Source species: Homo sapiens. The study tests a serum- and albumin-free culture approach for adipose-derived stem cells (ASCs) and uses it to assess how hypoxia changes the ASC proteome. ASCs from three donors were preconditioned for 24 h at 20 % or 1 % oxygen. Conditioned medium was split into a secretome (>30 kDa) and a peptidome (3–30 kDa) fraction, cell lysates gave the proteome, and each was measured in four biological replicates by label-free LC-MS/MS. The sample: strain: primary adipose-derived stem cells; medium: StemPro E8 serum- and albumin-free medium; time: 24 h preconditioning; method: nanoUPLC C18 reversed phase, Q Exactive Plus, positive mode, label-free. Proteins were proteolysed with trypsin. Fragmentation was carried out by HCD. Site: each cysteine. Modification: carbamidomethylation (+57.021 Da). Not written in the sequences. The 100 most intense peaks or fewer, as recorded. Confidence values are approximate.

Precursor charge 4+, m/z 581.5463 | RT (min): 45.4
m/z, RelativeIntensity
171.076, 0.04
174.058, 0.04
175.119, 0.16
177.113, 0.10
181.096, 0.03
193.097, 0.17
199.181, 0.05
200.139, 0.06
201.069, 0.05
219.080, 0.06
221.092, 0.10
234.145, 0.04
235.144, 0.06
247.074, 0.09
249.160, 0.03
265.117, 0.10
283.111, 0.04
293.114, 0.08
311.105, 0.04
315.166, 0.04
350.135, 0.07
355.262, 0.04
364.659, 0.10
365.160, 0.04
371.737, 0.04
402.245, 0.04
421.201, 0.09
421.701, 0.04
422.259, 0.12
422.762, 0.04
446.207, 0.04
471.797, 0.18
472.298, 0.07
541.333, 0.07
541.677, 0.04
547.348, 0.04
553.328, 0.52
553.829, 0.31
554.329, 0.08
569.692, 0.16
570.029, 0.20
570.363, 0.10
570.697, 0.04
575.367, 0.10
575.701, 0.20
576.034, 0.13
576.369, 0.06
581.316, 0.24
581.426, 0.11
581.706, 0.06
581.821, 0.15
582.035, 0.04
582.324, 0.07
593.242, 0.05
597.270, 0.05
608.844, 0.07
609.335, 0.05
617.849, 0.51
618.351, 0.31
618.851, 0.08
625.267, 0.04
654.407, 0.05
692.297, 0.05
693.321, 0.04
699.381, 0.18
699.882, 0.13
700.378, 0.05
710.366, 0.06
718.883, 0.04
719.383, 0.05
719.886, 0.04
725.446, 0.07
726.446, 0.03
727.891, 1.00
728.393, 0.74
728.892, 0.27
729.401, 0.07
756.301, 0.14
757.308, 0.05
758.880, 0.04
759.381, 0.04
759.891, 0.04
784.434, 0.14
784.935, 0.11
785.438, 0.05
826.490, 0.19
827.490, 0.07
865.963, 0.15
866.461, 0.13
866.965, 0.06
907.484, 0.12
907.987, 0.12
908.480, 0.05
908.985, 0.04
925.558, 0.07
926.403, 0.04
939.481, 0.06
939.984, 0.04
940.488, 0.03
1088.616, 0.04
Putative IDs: {"MDAKM(ox)YLGYEYVTAIRNLR": "confident"}
PTMs: oxidation on M5 | Molecular formula: C103H163N27O30S2 | Mass error: +2.6 ppm | Protein's organism: Homo sapiens | Neutral mass: 2322.156 Da | Order taken from the database: M1-D2, A3-K4, A14-R16, N17-L18
Annotated peaks: y1 at 175.119, int(GY-CO) at 193.097, int(AK) at 200.139, a2 at 219.080, int(GY) at 221.092, b2 at 247.074, int(YE-CO) at 265.117, int(M(ox)Y-CO) at 283.111, int(YE) at 293.114, int(M(ox)Y) at 311.105, int(DAK) at 315.166, int(GYE) at 350.135, y6++ at 371.737, y3 at 402.245, y7++ at 422.259, y7++ isotope at 422.762, b4 at 446.207, y8++ at 471.797, y8++ isotope at 472.298, y9++ at 553.328, y9++ isotope at 553.829, y9++ 2nd isotope at 554.329, b5 at 593.242, y10-H2O++ at 608.844, y10-NH3++ at 609.335, y10++ at 617.849, y10++ isotope at 618.351, y10++ 2nd isotope at 618.851, y5-NH3 at 654.407, y11++ at 699.381, y11++ isotope at 699.882, y11++ 2nd isotope at 700.378, y12-H2O++ at 718.883, y12-NH3++ at 719.383, y12-NH3++ isotope at 719.886, y6-NH3 at 725.446, y6-NH3 isotope at 726.446, y12++ at 727.891, y12++ isotope at 728.393, y12++ 2nd isotope at 728.892, b6 at 756.301, b6 isotope at 757.308, y13++ at 784.434, y13++ isotope at 784.935, y13++ 2nd isotope at 785.438, y7-NH3 at 826.490, y7-NH3 isotope at 827.490, y14++ at 865.963, y14++ isotope at 866.461, y14++ 2nd isotope at 866.965, y15-CH4SO++ at 907.484, y15-CH4SO++ isotope at 907.987, y8-NH3 at 925.558, b8 at 926.403, y15++ at 939.481, y15++ isotope at 939.984, y15++ 2nd isotope at 940.488, y9-NH3 at 1088.616